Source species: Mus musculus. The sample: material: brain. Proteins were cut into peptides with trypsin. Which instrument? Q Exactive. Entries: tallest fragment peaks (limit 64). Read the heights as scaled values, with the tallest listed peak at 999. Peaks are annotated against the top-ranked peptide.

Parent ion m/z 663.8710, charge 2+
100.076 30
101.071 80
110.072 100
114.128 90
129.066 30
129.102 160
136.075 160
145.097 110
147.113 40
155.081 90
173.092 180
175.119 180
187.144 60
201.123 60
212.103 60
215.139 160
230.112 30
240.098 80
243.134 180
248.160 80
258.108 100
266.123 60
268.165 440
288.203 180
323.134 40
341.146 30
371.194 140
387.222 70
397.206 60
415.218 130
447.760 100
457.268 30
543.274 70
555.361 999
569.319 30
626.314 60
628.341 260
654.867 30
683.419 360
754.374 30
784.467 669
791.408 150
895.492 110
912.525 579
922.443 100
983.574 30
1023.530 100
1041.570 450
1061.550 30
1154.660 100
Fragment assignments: y1 (175.12) | y2 (288.20) | y5 (555.36) | y6 (683.42) | y7 (784.47) | y8 (912.53) | y9 (1041.57) | y10 (1154.66) | b2 (173.09) | b4 (415.22) | b5 (543.27) | y8-NH3 (895.49) | y8-H2O^2+ (447.76) | y10-NH3^2+ (569.32) | b2-H2O (155.08) | b3-H2O (268.17) | b4-H2O (397.21) | b6-H2O (626.31) | b7-H2O (754.37) | a2 (145.10) | a4 (387.22) | precursor-H2O^2+ (654.87) | int(TL-CO) (187.14) | int(QT-H2O) (212.10) | int(TL) (215.14) | int(QT) (230.11) | int(EQ-H2O) (240.10) | int(LE) (243.13) | int(EQ) (258.11) | int(LEQ) (371.19) | immonium Q (101.07)
Assignment: ATLEQTQPAVLR (confident)
PTMs: none
Share of listed intensity explained: 79%
From protein: Voltage-dependent N-type calcium channel subunit alpha-1B (Cacna1b, O55017)
Measured neutral mass: 1325.727 Da